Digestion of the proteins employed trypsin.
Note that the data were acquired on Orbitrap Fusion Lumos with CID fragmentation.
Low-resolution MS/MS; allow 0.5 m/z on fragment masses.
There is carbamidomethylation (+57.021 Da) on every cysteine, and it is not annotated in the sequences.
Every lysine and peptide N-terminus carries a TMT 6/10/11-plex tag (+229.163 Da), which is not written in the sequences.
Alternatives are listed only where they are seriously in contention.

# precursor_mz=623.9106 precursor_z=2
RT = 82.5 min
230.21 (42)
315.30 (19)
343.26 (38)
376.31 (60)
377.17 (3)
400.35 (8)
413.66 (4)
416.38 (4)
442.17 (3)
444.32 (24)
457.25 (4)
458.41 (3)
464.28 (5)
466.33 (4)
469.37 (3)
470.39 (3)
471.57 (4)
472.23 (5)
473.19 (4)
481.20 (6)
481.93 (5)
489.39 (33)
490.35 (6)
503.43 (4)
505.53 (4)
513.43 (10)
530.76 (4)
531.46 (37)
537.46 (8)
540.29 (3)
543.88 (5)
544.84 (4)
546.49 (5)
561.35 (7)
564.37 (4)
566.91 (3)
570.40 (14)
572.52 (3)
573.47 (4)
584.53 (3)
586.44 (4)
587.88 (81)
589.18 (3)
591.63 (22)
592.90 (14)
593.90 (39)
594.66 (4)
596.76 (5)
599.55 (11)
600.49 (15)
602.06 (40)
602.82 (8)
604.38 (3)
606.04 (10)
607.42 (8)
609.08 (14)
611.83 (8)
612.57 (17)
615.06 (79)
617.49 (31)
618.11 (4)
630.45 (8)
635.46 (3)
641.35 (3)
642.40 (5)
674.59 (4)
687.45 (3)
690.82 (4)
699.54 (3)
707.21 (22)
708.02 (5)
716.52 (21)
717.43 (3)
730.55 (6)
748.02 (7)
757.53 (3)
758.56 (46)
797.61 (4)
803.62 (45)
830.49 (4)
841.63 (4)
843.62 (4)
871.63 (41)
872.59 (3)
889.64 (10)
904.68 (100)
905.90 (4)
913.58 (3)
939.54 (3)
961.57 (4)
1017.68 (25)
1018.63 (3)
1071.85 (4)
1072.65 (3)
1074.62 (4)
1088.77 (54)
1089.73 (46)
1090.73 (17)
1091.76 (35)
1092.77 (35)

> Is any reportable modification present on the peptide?
No reportable modification.

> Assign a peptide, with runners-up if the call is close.
LTSVQIK (confidence 0.99)

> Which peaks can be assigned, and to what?
376.31 is y1, 489.39 is y2, 617.49 is y3, 716.52 is y4, 803.62 is y5, 904.68 is y6, 343.26 is b1, 444.32 is b2, 531.46 is b3, 630.45 is b4, 758.56 is b5, 871.63 is b6, 599.55 is y3-H2O, 600.49 is y3-NH3, 699.54 is y4-NH3, 513.43 is b3-H2O, 315.30 is a1, 416.38 is a2, 503.43 is a3, 730.55 is a5, 843.62 is a6, 615.06 is parent-H2O(2+), 377.17 is y1 13C, 490.35 is y2 13C, 717.43 is y4 13C, 872.59 is b6 13C

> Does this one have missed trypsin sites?
It has none.

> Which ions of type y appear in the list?
y1, y2, y3, y4, y5 and y6.

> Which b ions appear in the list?
b1, b2, b3, b4, b5 and b6.